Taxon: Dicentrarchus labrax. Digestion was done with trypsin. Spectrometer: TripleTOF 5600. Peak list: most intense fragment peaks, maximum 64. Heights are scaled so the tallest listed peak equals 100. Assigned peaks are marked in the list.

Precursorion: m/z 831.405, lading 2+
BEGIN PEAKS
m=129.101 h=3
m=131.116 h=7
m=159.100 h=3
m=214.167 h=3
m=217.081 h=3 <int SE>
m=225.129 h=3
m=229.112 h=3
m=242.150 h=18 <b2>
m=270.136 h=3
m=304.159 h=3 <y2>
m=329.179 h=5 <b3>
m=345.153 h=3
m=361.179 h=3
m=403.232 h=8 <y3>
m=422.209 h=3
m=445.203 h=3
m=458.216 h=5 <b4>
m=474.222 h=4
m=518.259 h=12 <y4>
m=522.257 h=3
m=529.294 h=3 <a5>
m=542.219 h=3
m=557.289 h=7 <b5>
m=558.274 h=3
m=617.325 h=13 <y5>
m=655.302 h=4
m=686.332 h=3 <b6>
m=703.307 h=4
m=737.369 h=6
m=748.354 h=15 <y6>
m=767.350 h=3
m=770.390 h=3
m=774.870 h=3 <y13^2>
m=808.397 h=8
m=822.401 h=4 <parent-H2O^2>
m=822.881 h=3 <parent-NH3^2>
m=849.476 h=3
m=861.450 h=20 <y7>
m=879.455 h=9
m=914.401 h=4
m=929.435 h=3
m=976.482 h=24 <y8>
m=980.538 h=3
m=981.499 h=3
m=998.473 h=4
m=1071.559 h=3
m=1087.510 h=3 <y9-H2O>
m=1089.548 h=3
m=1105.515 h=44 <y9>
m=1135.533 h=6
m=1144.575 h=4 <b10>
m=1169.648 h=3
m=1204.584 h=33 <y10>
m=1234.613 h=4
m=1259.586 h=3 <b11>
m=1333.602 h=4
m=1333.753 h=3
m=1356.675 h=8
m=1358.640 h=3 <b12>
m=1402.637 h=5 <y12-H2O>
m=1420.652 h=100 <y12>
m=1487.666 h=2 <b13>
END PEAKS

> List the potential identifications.
* LQSEVEDLMVDVER (confidence 99%)

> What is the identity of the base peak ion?
m/z 1420.652, ion y12, the last 12 residues (SEVEDLMVDVER), charge 1+.

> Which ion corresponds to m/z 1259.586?
Peak m/z 1259.586 -> b11: the first 11 residues (LQSEVEDLMVD), charge 1+.

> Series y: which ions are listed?
y2, y3, y4, y5, y6, y7, y8, y9, y10, y12 and y13.